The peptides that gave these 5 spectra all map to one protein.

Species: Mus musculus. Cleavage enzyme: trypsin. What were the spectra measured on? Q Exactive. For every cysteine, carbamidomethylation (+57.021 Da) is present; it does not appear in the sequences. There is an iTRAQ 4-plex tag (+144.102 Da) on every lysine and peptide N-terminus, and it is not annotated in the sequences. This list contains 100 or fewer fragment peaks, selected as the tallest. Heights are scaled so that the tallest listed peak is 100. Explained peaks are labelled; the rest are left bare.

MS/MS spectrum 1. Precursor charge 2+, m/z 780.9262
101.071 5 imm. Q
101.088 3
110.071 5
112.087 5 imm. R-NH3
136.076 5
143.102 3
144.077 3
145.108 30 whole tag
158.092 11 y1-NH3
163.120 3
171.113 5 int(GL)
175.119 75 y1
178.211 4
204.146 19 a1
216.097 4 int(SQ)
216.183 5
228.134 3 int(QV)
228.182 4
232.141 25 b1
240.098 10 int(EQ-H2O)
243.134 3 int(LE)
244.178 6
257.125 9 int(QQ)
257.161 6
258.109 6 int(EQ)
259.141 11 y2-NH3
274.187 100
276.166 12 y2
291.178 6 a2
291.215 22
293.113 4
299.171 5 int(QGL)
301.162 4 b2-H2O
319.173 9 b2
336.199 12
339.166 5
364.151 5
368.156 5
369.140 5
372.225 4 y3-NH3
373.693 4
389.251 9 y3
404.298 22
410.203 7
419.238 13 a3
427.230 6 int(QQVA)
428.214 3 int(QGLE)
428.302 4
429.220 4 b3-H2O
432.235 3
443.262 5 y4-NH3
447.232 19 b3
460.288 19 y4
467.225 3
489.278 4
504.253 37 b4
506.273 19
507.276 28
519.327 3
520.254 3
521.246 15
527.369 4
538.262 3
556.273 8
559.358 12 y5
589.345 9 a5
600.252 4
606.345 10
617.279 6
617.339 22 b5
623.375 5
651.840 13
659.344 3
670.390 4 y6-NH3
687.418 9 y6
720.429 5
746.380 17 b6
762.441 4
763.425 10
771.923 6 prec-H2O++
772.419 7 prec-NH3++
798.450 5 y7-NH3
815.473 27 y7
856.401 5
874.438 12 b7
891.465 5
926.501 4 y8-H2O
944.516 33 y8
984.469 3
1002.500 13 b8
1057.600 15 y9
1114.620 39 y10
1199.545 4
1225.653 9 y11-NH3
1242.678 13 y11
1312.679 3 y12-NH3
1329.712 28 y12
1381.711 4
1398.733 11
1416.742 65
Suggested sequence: SSQGLEQQVAITR 99%

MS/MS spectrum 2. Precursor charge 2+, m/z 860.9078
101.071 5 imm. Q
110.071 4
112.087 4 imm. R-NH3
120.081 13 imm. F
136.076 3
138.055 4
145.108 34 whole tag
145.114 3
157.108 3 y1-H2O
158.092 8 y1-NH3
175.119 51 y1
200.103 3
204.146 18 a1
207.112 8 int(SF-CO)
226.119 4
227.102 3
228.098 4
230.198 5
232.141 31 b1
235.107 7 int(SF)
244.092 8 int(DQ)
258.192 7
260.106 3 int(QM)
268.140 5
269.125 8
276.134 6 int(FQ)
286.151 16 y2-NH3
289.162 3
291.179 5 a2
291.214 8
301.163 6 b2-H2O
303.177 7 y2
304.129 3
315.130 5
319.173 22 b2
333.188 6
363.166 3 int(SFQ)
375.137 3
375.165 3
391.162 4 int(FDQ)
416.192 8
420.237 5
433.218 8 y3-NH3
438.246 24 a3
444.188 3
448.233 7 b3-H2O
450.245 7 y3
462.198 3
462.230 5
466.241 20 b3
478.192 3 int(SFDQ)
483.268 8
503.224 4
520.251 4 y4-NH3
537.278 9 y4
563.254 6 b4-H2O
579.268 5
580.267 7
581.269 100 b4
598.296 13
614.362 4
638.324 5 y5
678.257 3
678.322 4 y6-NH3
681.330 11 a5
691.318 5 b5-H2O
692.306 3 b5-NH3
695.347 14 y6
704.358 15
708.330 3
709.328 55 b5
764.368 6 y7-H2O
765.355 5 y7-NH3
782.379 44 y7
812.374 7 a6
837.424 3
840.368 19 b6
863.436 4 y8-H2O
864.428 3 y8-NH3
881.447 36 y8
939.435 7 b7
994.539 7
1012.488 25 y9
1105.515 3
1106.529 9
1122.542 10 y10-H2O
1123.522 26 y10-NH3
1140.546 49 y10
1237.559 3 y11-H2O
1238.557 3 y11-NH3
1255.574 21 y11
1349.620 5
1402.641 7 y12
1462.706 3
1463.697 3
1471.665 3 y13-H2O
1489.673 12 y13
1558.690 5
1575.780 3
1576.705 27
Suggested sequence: SSFDQMVSGTSFQR 99%

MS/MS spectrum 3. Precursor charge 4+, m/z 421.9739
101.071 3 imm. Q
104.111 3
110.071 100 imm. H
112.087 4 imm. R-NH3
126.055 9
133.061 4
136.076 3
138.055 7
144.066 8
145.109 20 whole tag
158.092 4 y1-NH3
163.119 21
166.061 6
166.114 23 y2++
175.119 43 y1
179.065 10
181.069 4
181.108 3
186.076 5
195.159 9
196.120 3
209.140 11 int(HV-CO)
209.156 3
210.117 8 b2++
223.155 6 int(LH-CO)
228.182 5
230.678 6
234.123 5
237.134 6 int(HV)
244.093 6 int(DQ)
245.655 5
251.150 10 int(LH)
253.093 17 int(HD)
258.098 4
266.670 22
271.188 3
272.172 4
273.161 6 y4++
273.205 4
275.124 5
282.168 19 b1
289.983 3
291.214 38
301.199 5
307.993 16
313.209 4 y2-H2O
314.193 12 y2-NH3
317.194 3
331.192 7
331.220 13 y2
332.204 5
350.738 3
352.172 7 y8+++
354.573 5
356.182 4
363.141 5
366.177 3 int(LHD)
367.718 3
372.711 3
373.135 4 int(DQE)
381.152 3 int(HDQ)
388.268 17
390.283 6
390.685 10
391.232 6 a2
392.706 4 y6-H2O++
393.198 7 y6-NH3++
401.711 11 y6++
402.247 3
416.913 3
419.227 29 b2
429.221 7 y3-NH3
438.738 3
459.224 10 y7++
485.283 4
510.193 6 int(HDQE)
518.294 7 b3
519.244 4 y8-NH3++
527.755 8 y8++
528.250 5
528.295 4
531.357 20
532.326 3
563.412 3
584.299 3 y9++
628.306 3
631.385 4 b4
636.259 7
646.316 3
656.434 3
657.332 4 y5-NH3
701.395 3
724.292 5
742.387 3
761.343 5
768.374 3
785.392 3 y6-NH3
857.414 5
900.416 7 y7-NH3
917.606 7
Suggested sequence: HHVLHDQEVDRR 99%

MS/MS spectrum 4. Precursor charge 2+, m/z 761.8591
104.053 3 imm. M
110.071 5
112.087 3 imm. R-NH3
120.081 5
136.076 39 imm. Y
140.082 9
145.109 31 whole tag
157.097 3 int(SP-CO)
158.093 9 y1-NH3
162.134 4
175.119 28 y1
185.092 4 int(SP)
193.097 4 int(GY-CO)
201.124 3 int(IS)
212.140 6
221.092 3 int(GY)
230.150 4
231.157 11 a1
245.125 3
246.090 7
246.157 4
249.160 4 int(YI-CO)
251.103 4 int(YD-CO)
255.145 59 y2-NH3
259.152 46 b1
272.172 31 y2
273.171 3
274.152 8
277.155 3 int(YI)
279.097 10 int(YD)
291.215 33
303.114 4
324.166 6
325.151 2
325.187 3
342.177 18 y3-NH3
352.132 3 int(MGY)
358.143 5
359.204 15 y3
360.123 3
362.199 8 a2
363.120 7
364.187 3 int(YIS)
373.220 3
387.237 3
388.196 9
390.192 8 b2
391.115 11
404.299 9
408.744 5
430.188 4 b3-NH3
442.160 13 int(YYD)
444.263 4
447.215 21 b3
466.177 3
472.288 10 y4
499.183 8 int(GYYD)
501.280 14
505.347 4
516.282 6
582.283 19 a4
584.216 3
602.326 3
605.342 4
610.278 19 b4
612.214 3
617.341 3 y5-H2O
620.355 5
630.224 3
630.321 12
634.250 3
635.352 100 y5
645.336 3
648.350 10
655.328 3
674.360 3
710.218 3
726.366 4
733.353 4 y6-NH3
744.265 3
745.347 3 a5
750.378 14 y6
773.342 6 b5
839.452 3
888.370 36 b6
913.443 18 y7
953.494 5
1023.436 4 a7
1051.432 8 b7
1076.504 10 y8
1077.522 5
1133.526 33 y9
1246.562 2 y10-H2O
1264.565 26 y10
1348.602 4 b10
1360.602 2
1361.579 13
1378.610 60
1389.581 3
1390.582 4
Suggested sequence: NMGYYDYISPR 99%

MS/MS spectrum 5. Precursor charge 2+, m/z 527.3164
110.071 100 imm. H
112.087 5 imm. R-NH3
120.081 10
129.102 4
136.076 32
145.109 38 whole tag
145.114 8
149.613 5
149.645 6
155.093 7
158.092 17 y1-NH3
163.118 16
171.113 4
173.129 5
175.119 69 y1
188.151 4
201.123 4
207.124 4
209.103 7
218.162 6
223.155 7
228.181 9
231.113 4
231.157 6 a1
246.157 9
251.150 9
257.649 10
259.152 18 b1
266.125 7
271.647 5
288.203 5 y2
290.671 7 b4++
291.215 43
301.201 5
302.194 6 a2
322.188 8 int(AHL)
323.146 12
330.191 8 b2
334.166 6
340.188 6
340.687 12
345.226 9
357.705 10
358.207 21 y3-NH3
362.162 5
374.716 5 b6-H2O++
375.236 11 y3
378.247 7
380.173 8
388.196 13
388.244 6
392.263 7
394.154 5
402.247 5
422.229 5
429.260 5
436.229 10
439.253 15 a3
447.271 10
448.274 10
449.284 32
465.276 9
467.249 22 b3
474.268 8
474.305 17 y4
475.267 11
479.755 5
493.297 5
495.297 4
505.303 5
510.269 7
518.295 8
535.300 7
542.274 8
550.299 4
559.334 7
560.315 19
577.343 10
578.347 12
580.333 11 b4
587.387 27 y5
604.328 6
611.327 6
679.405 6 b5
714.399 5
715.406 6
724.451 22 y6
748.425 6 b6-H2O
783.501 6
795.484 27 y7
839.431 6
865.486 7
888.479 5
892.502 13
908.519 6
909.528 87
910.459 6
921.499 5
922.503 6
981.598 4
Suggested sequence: NAHLVSLR 99%

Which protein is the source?
2-oxoglutarate dehydrogenase-like, mitochondrial (Ogdhl, E9Q7L0).

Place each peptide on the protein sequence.
HHVLHDQEVDRR (693-704), SSFDQMVSGTSFQR (875-888), SSQGLEQQVAITR (922-934), NMGYYDYISPR (967-977), NAHLVSLR (1005-1012).

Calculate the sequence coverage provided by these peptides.
They cover 6% of the protein, 58 of its 1029 residues.